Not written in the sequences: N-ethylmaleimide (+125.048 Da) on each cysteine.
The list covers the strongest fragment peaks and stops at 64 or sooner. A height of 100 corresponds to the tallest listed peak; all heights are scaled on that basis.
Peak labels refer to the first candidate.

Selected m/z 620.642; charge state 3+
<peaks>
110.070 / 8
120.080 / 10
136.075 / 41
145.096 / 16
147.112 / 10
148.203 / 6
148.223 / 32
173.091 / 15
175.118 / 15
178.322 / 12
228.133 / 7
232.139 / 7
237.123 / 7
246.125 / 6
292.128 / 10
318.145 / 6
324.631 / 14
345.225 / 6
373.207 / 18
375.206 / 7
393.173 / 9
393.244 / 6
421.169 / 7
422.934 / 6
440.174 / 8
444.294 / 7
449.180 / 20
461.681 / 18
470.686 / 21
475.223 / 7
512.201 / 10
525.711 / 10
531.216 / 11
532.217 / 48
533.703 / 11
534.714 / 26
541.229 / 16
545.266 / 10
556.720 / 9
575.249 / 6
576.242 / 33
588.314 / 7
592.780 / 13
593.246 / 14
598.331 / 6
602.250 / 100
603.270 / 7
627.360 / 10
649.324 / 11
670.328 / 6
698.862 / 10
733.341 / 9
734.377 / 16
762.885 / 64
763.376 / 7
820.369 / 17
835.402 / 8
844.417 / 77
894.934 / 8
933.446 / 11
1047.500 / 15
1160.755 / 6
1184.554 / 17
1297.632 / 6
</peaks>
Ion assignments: y1+ +K (147.112) | y3+ +PE (373.207) | y7+ (733.341) | y8+ +S (820.369) | y9+ +L (933.446) | y10+ +N (1047.500) | y11+ +H (1184.554) | y11++ (592.780) | y12+ +I (1297.632) | y12++ (649.324) | y13++ +V (698.862) | y14++ +A (734.377) | y15++ +G (762.885) | y16++ +Y (844.417) | y17++ +T (894.934) | b2+ +AT (173.091) | b4+ +YG (393.173) | y16-H2O++ (835.402) | b3-H2O+ (318.145) | b6-H2O+ (545.266) | a2+ (145.096) | internal NL (228.133) | internal YGA (292.128) | imm H (110.070) | imm Y (136.075)
First choice: ATYGAVIHNLSSSGEPEK (confidence 99%)
PTMs: none | Chemical formula: C80H126N22O29 | Matched intensity: 44% | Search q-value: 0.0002 | Order taken from the database: S12-E15, P16-E17

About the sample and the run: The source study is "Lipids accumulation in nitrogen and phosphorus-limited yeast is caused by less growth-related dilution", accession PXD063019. The study covers Yarrowia lipolytica and Rhodotorula toruloides. Proteins were digested with trypsin. Fragmentation: HCD.